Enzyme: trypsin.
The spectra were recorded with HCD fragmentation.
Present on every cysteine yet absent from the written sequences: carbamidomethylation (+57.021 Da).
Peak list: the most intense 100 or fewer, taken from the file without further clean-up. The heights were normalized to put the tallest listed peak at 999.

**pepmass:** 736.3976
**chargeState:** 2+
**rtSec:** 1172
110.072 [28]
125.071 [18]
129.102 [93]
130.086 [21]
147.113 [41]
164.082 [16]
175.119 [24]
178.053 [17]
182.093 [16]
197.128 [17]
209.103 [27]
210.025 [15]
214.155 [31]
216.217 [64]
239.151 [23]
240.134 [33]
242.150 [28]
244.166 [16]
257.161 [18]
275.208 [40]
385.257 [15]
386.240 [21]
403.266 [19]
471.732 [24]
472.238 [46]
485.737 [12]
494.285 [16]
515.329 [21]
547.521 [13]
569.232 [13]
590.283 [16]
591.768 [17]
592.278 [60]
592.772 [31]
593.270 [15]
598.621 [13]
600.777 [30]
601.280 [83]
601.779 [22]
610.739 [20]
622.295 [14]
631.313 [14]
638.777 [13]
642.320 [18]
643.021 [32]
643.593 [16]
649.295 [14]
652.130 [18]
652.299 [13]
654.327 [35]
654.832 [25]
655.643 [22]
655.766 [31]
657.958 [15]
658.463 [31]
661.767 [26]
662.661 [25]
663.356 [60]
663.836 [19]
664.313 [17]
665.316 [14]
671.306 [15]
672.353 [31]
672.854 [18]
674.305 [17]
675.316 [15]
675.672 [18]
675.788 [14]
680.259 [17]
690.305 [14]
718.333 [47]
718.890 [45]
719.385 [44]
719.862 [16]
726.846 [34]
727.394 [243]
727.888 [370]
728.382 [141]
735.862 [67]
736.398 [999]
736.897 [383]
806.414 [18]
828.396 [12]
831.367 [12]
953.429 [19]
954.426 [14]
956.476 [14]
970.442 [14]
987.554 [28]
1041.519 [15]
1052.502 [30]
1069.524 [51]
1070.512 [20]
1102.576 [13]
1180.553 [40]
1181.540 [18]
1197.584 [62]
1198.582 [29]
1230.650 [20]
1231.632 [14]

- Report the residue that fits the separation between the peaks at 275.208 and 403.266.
  Taking the difference yields 128.058, in agreement with glutamine (Q), residue mass 128.059.

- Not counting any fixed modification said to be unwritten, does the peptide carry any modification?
  No modifications to list.

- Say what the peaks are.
  147.113: y1 +K | 275.208: y2 +K | 403.266: y3 +Q | 987.554: y8 | 494.285: y8++ | 1102.576: y9 +D | 1230.650: y10 +Q | 242.150: b2 +QL | 970.442: b8 | 485.737: b8++ | 1069.524: b9 +V | 1197.584: b10 +Q | 663.356: b11++ +K | 129.102: y1-H2O | 130.086: y1-NH3 | 385.257: y3-H2O | 386.240: y3-NH3 | 953.429: b8-NH3 | 1052.502: b9-NH3 | 1180.553: b10-NH3 | 590.283: b10-H2O++ | 654.327: b11-H2O++ | 214.155: a2 | 727.394: precursor-H2O++ | 727.888: precursor-NH3++ | 736.398: precursor++ | 257.161: internal-QK | 654.832: b11-H2O++ 13C | 736.897: precursor++ 13C | 954.426: b8-NH3 13C | 1198.582: b10 13C

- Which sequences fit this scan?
  QLQDEREAVQKK [0.99]

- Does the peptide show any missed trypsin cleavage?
  2 missed: after R6 and K11.